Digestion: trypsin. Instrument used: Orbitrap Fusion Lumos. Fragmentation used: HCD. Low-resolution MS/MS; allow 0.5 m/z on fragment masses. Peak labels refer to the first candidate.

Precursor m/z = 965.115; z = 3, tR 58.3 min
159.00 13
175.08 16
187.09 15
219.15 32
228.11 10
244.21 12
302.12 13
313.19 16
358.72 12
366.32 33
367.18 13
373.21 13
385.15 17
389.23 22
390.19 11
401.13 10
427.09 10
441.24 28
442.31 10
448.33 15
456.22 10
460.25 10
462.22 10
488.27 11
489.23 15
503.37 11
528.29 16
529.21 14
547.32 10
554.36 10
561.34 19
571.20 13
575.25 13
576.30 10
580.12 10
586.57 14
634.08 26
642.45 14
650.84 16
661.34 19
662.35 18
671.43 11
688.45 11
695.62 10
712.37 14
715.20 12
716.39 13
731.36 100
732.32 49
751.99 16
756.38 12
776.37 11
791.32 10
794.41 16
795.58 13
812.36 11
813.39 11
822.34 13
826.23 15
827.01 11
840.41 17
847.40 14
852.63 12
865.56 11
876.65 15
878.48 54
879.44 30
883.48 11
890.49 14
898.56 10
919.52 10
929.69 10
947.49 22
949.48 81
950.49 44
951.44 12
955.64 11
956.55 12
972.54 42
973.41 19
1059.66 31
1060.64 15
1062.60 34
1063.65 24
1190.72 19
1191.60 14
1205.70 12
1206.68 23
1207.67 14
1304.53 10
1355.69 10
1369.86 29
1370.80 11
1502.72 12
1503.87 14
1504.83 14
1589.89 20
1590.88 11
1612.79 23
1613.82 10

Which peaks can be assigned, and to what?
* 731.36 = y6
* 949.48 = y8
* 878.48 = y7
* 732.32 = y6+i
* 950.49 = y8+i
* 972.54 = b21^2
* 1062.60 = y9
* 366.32 = y6^2
* 879.44 = y7+i
* 1063.65 = y9+i
* 1589.89 = y14
* 1190.72 = y10
* 175.08 = y1
* 751.99 = y13^2
* 187.09 = b2
* 448.33 = y4
* 1191.60 = y10+i
* 373.21 = a4
* 302.12 = b3
* 852.63 = b19^2
* 1502.72 = y13
* 756.38 = b9-H2O
* 1590.88 = y14+i
* 1304.53 = b15
* 401.13 = b4

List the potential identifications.
  GEDVTASGGDGASTVSPSQQIAFPWSADR: 99%